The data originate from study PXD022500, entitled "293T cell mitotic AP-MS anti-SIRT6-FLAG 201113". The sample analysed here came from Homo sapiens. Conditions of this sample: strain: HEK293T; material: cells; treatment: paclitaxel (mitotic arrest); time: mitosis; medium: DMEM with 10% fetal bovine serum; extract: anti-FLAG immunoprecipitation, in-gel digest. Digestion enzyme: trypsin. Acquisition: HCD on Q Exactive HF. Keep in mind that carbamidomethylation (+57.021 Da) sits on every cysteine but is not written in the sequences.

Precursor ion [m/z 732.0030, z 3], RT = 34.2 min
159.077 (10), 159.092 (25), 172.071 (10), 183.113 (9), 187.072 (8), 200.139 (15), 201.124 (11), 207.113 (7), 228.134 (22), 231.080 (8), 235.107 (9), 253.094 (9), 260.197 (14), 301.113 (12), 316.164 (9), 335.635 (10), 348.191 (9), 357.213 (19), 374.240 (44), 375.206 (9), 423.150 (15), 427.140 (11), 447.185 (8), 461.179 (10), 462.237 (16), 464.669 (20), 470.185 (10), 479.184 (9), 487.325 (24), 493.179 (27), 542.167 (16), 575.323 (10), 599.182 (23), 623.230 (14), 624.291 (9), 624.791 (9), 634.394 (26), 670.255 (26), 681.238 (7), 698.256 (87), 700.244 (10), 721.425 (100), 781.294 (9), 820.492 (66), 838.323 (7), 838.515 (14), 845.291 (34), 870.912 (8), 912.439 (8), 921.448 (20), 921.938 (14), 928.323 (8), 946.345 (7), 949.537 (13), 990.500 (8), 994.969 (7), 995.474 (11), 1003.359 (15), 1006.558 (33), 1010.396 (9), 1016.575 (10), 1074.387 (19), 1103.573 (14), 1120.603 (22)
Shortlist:
* CEHDGVM[Oxidation]TGANGEVSFINIK (0.99)
Elemental formula: C91H144N26O33S2; Calculated mass: 2192.9831 Da; Bond coverage: 16 of 19; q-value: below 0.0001; Residues the ladder does not order: C1-H3, I19-K20
Explained peaks: {"TG internal": 159.077, "NG internal": 172.071, "GE internal": 187.072, "IN-CO internal": 200.139, "SF-CO internal": 207.113, "IN internal": 228.134, "SF internal": 235.107, "HD internal": 253.094, "y2": 260.197, "NGE internal": 301.113, "SFI internal": 348.191, "y3-NH3": 357.213, "y3": 374.240, "FIN internal": 375.206, "b7^2+": 423.150, "b3": 427.140, "SFIN internal": 462.237, "b8-H2O^2+": 464.669, "y4": 487.325, "b9-H2O^2+": 493.179, "b4": 542.167, "b5": 599.182, "b12^2+": 623.230, "y5": 634.394, "b6": 698.256, "y6": 721.425, "b7-CH4SO": 781.294, "y7": 820.492, "b7": 845.291, "b8-H2O": 928.323, "b8": 946.345, "y8": 949.537, "b9": 1003.359, "y9": 1006.558, "b10-CH4SO": 1010.396, "y10-NH3": 1103.573, "y10": 1120.603}